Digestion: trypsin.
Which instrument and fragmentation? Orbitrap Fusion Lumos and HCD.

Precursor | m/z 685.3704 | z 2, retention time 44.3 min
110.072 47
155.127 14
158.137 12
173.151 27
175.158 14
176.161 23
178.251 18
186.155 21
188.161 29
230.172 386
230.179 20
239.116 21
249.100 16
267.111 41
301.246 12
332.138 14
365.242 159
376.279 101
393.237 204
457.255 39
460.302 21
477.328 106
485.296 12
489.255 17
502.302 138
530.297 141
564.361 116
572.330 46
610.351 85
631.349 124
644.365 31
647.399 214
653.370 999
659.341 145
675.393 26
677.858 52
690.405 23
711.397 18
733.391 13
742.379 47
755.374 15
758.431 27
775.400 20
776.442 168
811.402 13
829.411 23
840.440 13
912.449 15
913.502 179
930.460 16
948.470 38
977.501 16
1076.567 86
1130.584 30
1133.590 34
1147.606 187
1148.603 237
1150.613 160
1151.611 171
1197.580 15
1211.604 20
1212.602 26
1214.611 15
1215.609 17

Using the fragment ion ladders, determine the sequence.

Precursor m/z = 685.3704, charge = 2+, neutral mass = 1368.726 Da.

Start at 19.018 (water plus a proton) and follow the y series from the C-terminus:
y1 376.279: +357.261 = K(+229.16)
y2 477.328: +101.049 = T
y3 564.361: +87.033 = S
y4 711.397: +147.036 = M(+15.99)
y5 840.440: +129.043 = E
y6 977.501: +137.061 = H
Taking the last y ion from MH+ leaves 392.23 = Y with the terminal +229.16

Take a proton (1.007) as the start and read the b series from the N-terminus:
b1 393.237: +392.230 = Y with the terminal +229.16
b2 530.297: +137.060 = H
b3 659.341: +129.044 = E

(+229.16)-YHEM(+15.99)STK(+229.16) matches; calculated mass 1368.711 Da.

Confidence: 0.99
Fragment annotation: imm(H) 110.072; cleaved tag 230.172; a1 365.242; y1 376.279; b1 393.237; y6-CH4SO²⁺ 457.255; y2-NH3 460.302; y2 477.328; y6²⁺ 489.255; a2 502.302; b2 530.297; y3 564.361; a3 631.349; y4-CH4SO 647.399; precursor-CH4SO²⁺ 653.370; b3 659.341; y4 711.397; b4-CH4SO 742.379; y5-CH4SO 776.442; b5-CH4SO 829.411; y5 840.440; y6-CH4SO 913.502; b6-CH4SO 930.460; y6 977.501